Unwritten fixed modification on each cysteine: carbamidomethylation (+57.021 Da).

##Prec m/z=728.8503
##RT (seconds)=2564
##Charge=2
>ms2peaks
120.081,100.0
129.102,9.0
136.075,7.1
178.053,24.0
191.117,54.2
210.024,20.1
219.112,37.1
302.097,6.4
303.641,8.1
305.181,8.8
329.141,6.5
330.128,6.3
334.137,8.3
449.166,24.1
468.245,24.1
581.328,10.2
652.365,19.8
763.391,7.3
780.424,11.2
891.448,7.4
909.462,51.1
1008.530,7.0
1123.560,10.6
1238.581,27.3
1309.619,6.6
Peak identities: {"F immonium": 120.081, "y1-H2O": 129.102, "Y immonium": 136.075, "a2": 191.117, "b2": 219.112, "int(ADD)": 302.097, "y3": 305.181, "int(DDV)": 330.128, "b3": 334.137, "b4": 449.166, "y4": 468.245, "y5": 581.328, "y6": 652.365, "y7-NH3": 763.391, "y7": 780.424, "y8-H2O": 891.448, "y8": 909.462, "y9": 1008.530, "y10": 1123.560, "y11": 1238.581, "y12": 1309.619}
Plausible peptides:
- FADDVEQALYASK	0.99
Calculated mass: 1455.6882 Da | Matched intensity: 88% | Source protein: 6-phosphogluconate dehydrogenase, decarboxylating (RAM_02020, A0A9R0NQT7) | Position in protein: 320-332 | Observed mass: 1455.686 Da

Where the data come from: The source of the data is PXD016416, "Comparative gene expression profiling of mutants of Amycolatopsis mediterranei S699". Source organism: Amycolatopsis mediterranei S699. Proteome profiling compares wild type Amycolatopsis mediterranei S699 with the mutant DCO#34, which produces 24-desmethylrifamycin B, at 42 h and 96 h of growth to study how rifamycin and its analog are made. A strain that does not produce the analog serves as negative control. Sample conditions: material: cells. The protease used was trypsin. MS used: Q Exactive.